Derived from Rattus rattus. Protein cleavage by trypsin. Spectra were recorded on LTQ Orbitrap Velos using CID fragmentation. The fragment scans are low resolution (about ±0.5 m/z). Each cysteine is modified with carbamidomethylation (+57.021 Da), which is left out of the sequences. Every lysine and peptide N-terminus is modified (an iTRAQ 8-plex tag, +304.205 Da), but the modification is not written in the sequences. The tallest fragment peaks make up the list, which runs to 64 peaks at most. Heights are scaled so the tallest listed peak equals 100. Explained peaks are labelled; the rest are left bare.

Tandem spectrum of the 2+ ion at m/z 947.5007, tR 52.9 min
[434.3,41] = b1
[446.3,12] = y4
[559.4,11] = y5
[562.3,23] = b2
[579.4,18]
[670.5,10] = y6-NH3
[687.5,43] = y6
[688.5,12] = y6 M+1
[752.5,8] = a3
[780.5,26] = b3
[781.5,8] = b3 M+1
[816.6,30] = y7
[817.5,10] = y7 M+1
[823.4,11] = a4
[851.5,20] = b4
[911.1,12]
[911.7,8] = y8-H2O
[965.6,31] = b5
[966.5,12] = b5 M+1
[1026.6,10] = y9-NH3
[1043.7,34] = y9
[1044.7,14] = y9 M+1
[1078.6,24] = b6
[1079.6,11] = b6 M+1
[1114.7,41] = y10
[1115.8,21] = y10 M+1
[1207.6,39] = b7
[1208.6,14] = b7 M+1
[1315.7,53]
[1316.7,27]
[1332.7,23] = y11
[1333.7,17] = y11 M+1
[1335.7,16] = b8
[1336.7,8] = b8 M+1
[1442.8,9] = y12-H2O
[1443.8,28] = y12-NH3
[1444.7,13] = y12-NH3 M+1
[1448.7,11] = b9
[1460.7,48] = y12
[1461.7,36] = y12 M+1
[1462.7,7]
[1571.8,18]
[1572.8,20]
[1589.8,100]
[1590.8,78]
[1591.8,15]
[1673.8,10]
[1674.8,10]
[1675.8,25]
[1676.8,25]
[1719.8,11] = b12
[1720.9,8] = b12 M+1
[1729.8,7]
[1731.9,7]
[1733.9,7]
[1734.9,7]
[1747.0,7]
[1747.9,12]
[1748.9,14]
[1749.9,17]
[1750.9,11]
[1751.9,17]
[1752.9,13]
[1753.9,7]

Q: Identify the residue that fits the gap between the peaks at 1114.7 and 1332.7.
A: The difference is 218.0, which corresponds to tryptophan (W) with dioxidation, residue mass 218.1.

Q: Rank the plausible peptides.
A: EQW(+31.99)ANLEQLSAIR (90%)